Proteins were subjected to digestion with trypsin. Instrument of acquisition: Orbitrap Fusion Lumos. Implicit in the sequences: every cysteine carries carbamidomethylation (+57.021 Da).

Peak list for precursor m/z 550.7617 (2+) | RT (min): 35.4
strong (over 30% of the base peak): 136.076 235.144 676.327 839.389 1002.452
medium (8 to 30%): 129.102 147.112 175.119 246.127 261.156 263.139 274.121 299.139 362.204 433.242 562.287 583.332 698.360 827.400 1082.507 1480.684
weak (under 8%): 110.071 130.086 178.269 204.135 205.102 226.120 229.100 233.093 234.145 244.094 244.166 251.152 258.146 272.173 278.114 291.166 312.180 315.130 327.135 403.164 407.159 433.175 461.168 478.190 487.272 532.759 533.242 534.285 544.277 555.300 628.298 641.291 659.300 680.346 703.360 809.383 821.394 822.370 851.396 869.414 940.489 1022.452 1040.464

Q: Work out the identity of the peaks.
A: a2 246.127, y7 827.400, y1 175.119, y5 583.332, y6 698.360, b2 274.121, y7-H2O 809.383, imm. H 110.071, y6-H2O 680.346, y2 312.180, b3 403.164, y8 940.489

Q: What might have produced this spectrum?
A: CLEDGTIHR
Estimated confidence: 0.99

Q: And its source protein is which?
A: FAD-dependent oxidoreductase 2 FAD-binding domain-containing protein (g.39757, A0A1B6GX47, Cuerna arida), residues 51 to 59.

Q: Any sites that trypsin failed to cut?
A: Zero missed sites.

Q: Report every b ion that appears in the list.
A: b2 and b3.

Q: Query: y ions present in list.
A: y1, y2, y5, y6, y7 and y8.